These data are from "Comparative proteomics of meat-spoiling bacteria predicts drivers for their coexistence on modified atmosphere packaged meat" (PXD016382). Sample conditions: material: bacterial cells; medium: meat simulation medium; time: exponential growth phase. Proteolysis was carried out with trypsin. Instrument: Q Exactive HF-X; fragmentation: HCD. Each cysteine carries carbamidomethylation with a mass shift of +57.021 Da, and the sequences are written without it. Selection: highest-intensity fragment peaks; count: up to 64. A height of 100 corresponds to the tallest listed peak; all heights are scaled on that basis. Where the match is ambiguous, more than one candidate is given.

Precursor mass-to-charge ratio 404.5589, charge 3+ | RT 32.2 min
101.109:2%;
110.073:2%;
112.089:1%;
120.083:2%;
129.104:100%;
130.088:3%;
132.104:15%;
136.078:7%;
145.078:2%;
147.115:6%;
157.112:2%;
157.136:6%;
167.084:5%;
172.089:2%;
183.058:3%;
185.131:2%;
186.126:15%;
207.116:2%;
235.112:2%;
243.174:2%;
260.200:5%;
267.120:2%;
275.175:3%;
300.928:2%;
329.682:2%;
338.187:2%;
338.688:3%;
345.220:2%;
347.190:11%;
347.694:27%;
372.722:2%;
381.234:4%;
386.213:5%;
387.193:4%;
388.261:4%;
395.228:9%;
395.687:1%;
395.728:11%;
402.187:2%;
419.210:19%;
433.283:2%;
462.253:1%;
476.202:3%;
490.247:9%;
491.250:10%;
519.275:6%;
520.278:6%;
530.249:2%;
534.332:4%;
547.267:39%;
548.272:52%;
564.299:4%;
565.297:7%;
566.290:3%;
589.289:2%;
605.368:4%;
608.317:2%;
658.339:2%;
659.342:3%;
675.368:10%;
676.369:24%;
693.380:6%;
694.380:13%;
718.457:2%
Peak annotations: 147.115 (y1 +K) | 433.283 (y4 +TGK) | 534.332 (y5 +T) | 605.368 (y6 +A) | 718.457 (y7 +L) | 129.104 (y1-H2O) | 130.088 (y1-NH3) | 476.202 (b4-H2O) | 589.289 (b5-H2O) | 101.109 (immonium K) | 136.078 (immonium Y)
Candidates, best first:
- QMYALATTGKK	fairly confident, 90%
Mods: none
Elemental formula: C53H90N14O16S
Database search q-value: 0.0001
Taxon: Brochothrix thermosphacta